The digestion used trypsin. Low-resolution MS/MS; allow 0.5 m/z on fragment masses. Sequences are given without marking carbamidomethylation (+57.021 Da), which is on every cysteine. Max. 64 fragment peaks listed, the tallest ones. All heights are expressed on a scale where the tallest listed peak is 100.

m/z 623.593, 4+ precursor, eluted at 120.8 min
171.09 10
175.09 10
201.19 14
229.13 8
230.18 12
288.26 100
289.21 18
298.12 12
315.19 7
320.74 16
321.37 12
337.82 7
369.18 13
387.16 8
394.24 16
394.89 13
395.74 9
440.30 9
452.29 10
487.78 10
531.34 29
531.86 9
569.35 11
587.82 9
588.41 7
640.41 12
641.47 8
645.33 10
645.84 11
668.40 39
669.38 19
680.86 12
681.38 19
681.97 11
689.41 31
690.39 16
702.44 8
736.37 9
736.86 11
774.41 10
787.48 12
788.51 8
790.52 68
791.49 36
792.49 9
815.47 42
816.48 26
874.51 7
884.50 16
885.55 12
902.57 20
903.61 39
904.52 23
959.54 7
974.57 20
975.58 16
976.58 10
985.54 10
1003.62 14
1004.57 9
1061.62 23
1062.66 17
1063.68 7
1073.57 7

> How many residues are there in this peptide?
Its length is 23 residues.

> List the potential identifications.
LGIREVFSTQADLSAITGTKDLR
Confidence: high, 99%

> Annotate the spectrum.
y1 (175.09); y2 (288.26); y4 (531.34); y6 (689.41); y7 (790.52); y8 (903.61); y9 (974.57); y9^2 (487.78); y10 (1061.62); y11^2 (587.82); y12^2 (645.84); y13^2 (680.86); b2 (171.09); b4 (440.30); b5 (569.35); b6 (668.40); b7 (815.47); b8 (902.57); b9 (1003.62); b8-H2O (884.50); b9-H2O (985.54); a6 (640.41); a8 (874.51); b6 M+1 (669.38); y6 M+1 (690.39); y7 M+1 (791.49); b7 M+1 (816.48); y8 M+1 (904.52); y9 M+1 (975.58); b9 M+1 (1004.57); y10 M+1 (1062.66)

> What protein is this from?
Serine protease inhibitor A3G (Serpina3g, Q5I2A0), residues 319 to 341 (other genes whose proteins hold it: 1).

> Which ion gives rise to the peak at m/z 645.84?
Peak at m/z 645.84, assigned y12^2: the last 12 residues (DLSAITGTKDLR), charge 2+.

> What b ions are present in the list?
b2, b4, b5, b6, b7, b8 and b9.